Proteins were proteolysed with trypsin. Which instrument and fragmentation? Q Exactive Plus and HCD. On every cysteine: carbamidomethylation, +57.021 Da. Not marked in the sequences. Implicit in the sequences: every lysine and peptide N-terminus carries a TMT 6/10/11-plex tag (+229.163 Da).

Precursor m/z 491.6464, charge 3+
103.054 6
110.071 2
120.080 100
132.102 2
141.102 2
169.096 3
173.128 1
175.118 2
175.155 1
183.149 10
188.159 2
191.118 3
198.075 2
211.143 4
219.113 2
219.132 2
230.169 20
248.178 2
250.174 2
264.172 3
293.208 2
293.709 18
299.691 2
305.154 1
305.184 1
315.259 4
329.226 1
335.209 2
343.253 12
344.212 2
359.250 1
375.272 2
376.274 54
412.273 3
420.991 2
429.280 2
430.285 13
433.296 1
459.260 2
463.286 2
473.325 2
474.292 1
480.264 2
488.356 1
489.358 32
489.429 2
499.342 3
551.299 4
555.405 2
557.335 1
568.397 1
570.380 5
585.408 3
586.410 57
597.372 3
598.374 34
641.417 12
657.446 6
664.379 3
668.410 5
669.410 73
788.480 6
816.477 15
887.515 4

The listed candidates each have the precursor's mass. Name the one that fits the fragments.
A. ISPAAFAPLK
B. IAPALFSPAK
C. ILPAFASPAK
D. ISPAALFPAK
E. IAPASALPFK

Best fit: A
b and y ions matched in the spectrum: 12 for A, 2 for B, 2 for C, 5 for D and 3 for E.

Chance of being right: 0.99
Matched peaks: imm(F) 120.080, PA-28 internal 141.102, PA internal 169.096, PL-28 internal 183.149, AF-28 internal 191.118, PL internal 211.143, AF internal 219.113, intact tag 230.169, y3^2 293.709, a1 315.259, y4^2 329.226, b1 343.253, y1-17 359.250, y1 376.274, b2-18 412.273, b2 430.285, y2 489.358, a3 499.342, y3-18 568.397, a4 570.380, y3 586.410, b4 598.374, a5 641.417, y4 657.446, b5 669.410, a6 788.480, b6 816.477, b7 887.515